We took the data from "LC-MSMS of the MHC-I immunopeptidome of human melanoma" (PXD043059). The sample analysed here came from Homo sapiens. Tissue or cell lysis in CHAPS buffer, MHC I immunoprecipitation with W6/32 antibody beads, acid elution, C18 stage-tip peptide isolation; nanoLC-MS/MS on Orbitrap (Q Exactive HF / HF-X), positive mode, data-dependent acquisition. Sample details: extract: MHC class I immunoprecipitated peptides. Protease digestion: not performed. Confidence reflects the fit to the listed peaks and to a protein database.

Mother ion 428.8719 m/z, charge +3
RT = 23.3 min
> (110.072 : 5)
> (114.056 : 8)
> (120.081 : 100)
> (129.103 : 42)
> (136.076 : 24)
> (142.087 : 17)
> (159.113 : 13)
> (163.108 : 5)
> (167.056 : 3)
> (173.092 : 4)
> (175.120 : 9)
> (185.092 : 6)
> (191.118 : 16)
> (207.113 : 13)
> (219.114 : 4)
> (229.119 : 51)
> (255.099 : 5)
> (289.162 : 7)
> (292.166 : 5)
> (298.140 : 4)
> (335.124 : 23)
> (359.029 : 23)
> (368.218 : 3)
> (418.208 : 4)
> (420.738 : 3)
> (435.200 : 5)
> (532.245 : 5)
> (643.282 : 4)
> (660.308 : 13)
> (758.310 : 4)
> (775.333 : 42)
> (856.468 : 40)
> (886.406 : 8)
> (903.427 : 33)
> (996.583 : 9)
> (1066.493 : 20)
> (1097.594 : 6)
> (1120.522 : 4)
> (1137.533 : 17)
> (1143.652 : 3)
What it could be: {"FAYKDQNENR": "99%"}
Modifications: none | Chemical formula: C55H81N17O19 | Calculated monoisotopic mass: 1283.5895 Da | Share of listed intensity explained: 52% | Backbone bonds with an ion: 9 of 9
What each peak is:
120.081 → imm(F)
775.333 → y6+
903.427 → y7+
136.076 → imm(Y)
1066.493 → y8+
1137.533 → y9+
191.118 → a2+
660.308 → y5+
175.120 → y1+
886.406 → y7-NH3+
289.162 → y2+
532.245 → y4+
292.166 → int(YK)
758.310 → y6-NH3+
643.282 → y5-NH3+
1120.522 → y9-NH3+
219.114 → b2+
418.208 → y3+